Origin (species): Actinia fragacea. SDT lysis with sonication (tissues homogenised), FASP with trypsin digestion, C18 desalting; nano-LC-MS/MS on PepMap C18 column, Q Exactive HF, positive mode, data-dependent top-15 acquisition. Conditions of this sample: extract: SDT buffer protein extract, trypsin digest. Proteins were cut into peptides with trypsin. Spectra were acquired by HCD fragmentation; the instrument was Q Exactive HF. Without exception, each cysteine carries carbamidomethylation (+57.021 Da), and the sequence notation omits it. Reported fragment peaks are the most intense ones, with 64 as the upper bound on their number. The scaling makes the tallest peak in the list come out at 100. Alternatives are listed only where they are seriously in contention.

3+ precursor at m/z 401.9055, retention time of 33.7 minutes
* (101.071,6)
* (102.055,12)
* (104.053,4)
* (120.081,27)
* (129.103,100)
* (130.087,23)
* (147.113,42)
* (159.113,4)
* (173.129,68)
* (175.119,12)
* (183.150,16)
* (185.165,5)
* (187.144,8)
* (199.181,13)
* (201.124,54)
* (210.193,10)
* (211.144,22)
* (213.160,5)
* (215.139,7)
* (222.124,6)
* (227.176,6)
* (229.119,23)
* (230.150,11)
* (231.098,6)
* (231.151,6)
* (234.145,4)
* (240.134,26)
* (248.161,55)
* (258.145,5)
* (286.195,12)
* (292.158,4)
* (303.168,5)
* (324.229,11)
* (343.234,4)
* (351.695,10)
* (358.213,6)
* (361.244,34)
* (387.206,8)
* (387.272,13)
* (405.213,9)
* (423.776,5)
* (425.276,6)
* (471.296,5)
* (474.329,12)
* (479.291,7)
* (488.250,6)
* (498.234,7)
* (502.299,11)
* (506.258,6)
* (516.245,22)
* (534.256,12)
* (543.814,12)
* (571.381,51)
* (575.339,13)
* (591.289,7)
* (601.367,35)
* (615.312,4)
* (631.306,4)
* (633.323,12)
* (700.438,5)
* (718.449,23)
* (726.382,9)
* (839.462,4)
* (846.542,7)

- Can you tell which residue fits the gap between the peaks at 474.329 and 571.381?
  The residue matching the gap of 97.052 is proline (P), residue mass 97.053.

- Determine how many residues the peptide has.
  It has 10 residues.

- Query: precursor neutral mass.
  Using (m/z − 1.00728) × 3, the mass is 1202.695 Da.

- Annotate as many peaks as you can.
  y1 +K (147.113); y2 +T (248.161); y3 +I (361.244); y4 +I (474.329); y5 +P (571.381); y5++ (286.195); y6 +F (718.449); y7 +K (846.542); y7++ (423.776); b2 +VE (229.119); b5 +EKF (633.323); y1-H2O (129.103); y1-NH3 (130.087); y2-H2O (230.150); y3-H2O (343.234); y6-H2O (700.438); y8-H2O++ (479.291); y9-H2O++ (543.814); b5-H2O (615.312); a2 (201.124); int PI-CO (183.150); int IT-CO (187.144); int II-CO (199.181); int PI (211.144); int IT (215.139); int II (227.176); int EK-H2O (240.134); int EK (258.145); int PII (324.229); int FPI (358.213); int EKF-H2O (387.206); int EKF (405.213); int PIIT (425.276); int FPII (471.296); int EEKF (534.256); E immonium (102.055); F immonium (120.081)

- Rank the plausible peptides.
  VEEKFPIITK (prob. 99%)